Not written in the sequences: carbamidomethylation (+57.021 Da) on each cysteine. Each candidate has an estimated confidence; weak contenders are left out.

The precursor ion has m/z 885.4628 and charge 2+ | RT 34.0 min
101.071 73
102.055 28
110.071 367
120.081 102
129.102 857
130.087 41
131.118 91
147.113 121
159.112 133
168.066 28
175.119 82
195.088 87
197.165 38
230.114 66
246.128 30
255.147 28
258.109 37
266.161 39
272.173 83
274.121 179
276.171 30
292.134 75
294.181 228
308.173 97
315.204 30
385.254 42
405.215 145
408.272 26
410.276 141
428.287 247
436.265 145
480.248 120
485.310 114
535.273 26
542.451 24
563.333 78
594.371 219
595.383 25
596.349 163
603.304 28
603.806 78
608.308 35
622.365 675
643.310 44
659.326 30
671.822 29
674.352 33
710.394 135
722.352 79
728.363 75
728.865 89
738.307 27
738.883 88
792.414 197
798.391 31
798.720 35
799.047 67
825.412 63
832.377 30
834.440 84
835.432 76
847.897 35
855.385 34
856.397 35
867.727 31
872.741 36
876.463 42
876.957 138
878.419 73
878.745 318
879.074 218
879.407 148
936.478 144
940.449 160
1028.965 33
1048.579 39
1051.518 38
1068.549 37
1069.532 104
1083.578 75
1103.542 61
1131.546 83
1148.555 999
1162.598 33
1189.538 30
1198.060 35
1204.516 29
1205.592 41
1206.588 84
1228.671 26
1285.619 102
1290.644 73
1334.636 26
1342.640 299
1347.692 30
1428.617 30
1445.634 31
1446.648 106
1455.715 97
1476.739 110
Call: SVKLGHPDTLNQGEFK
Certainty: almost certain, 99%
Other contenders: none found
Modifications: none
Calculated mass: 1768.9108 Da
Bonds covered: 14 of 15
Protein: Protein S100-A9 (S100A9, P06702)
Location: 23-38
Organism: Homo sapiens
Observed mass: 1768.911 Da
Order not fixed by the main ion series: S1-V2
Identified fragments: 1148.555 (y10) | 129.102 (y1-H2O) | 622.365 (b6) | 110.071 (imm. H) | 1342.640 (y12) | 428.287 (b4) | 294.181 (y2) | 594.371 (a6) | 792.414 (y14^2) | 436.265 (int KLGH) | 405.215 (y3-H2O) | 936.478 (y8) | 410.276 (b4-H2O) | 876.957 (prec-NH3^2) | 159.112 (a2) | 147.113 (y1) | 480.248 (y4) | 485.310 (b5) | 1476.739 (b14) | 120.081 (imm. F) | 1285.619 (y11) | 1455.715 (y13) | 308.173 (int LGH) | 728.865 (y13^2 iso1) | 738.883 (b14^2) | 195.088 (int GH) | 834.440 (b8) | 1131.546 (y10-NH3) | 722.352 (y6) | 835.432 (y7) | 728.363 (y13^2) | 101.071 (imm. Q) | 643.310 (y11^2) | 876.463 (prec-H2O^2) | 130.087 (y1-NH3) | 1048.579 (b10) | 1051.518 (y9) | 608.308 (y5) | 674.352 (b13^2) | 1347.692 (b13) | 315.204 (b3) | 276.171 (y2-H2O) | 671.822 (y12^2) | 102.055 (imm. E)

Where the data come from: Taxonomy: Homo sapiens. Sample conditions: material: ejaculated spermatozoa. Peptide fragmentation: HCD.